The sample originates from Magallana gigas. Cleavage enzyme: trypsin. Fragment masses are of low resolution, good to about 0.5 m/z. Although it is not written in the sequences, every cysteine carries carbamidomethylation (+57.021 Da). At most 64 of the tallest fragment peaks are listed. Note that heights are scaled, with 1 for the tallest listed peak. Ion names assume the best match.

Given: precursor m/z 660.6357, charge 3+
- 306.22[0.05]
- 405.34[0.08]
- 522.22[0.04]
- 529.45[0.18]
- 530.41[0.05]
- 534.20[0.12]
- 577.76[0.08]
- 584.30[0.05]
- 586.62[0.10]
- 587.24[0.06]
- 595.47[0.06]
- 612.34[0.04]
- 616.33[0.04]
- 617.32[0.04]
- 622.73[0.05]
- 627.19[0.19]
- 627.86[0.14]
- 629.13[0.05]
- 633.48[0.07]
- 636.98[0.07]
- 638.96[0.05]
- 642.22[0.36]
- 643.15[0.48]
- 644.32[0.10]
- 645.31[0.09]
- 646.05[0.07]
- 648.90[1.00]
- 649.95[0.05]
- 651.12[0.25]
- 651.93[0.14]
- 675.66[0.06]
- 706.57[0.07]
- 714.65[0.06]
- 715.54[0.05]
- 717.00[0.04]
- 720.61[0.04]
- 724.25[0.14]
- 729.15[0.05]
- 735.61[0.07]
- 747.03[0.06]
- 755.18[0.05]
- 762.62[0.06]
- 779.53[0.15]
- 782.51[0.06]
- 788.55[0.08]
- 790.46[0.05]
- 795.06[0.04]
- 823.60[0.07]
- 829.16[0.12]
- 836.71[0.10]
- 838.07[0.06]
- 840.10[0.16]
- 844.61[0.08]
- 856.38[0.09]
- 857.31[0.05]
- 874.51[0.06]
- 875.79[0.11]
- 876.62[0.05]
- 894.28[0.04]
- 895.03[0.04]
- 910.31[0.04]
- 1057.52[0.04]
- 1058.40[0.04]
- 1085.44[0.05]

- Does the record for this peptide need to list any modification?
  No, none to report.

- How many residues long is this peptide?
  Peptide length = 16 residues.

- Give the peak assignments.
    306.22 y2
  405.34 y3
  534.20 y4
  642.22 b5-H2O
  724.25 b12++
  779.53 b13-H2O++
  788.55 b13++
  790.46 y6
  795.06 y13++
  829.16 b14-H2O++
  838.07 b14++
  844.61 y14++
  856.38 b7-H2O
  857.31 b7-H2O 13C
  874.51 b7

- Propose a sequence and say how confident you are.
  * EYVMHITDNSQQEVMR, very strong, 99%

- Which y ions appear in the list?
  y2, y3, y4, y6, y13 and y14.

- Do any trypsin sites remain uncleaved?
  There are none.

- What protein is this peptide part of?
  Phospholipid scramblase (CGI_10006166, K1PNC5), residues 270 to 285; the same sequence is also encoded elsewhere (other genes: 4).